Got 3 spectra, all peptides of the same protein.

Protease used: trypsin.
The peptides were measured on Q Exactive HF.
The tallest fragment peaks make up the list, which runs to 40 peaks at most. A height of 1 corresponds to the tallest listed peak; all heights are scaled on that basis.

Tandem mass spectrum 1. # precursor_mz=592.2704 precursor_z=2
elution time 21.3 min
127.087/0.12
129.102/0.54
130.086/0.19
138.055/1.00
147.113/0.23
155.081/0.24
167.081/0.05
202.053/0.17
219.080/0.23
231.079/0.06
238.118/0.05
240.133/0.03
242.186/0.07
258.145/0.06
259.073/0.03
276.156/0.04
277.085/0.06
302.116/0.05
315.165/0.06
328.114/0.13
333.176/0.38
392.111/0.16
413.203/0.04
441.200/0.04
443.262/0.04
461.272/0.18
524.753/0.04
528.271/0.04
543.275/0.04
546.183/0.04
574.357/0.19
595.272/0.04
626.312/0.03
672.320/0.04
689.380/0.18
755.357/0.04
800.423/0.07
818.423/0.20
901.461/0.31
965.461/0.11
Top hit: AM(ox)M(ox)EDLKGEK (high, 99%)
Annotated peaks:
  129.102 y1-H2O+
  333.176 y3+
  901.461 y8-CH4SO+
  155.081 b2-CH4SO+
  147.113 y1+
  219.080 b2+
  818.423 y7+
  574.357 y5+
  130.086 y1-NH3+
  461.272 y4+
  689.380 y6+
  392.111 internal M(ox)ED
  965.461 y8+
  258.145 y2-H2O+
  315.165 y3-H2O+
  302.116 b3-CH4SO+
  443.262 y4-H2O+
  546.183 b5-CH4SO+
  276.156 y2+

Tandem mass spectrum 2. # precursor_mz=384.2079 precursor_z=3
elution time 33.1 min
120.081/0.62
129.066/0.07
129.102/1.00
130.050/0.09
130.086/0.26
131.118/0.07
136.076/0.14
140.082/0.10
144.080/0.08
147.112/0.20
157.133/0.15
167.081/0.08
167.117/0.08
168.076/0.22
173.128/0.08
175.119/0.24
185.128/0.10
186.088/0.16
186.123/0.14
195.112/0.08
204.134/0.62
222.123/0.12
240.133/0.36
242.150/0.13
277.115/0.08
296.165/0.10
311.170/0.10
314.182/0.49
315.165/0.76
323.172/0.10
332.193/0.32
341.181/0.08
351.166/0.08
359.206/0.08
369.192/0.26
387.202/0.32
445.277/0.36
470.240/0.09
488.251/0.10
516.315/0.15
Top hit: EKFETAIQGK (high, 99%)
Annotated peaks:
  129.102 y1-H2O+
  315.165 y3-NH3+
  204.134 y2+
  120.081 immonium F
  314.182 y3-H2O+
  240.133 b2-H2O+
  445.277 y4+
  332.193 y3+
  387.202 b3-H2O+
  130.086 y1-NH3+
  147.112 y1+
  186.088 internal QG
  157.133 internal AI-CO
  516.315 y5+
  186.123 y2-H2O+
  242.150 internal IQ
  185.128 internal AI
  277.115 internal FE

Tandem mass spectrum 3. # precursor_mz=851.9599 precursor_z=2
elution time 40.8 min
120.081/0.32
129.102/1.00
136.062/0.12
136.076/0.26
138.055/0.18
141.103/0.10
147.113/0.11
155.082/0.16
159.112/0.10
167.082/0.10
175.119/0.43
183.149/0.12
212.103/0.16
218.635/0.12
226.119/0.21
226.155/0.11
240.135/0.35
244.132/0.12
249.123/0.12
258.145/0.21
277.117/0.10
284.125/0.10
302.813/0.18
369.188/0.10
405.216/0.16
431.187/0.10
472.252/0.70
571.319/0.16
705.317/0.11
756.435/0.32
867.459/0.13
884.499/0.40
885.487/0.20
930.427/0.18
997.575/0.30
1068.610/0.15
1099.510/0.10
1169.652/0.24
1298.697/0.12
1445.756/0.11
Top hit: EKFETAIQGKVPAER (high, 99%)
Annotated peaks:
  472.252 y4+
  175.119 y1+
  884.499 y8+
  240.135 b2-H2O+
  120.081 immonium F
  756.435 y7+
  997.575 y9+
  1169.652 y11+
  258.145 b2+
  405.216 b3+
  571.319 y5+
  1068.610 y10+
  867.459 y8-NH3+
  1298.697 y12+
  249.123 internal FE-CO
  1445.756 y13+
  277.117 internal FE

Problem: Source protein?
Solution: Hydrophobic surface binding protein A-domain-containing protein (ALT_0314, A0AAN6BRX2, Aspergillus lentulus).

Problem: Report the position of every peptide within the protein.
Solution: AMMEDLKGEK (127-136), EKFETAIQGK (137-146), EKFETAIQGKVPAER (137-151).

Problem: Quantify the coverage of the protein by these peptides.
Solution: 25 out of 175 residues (14%).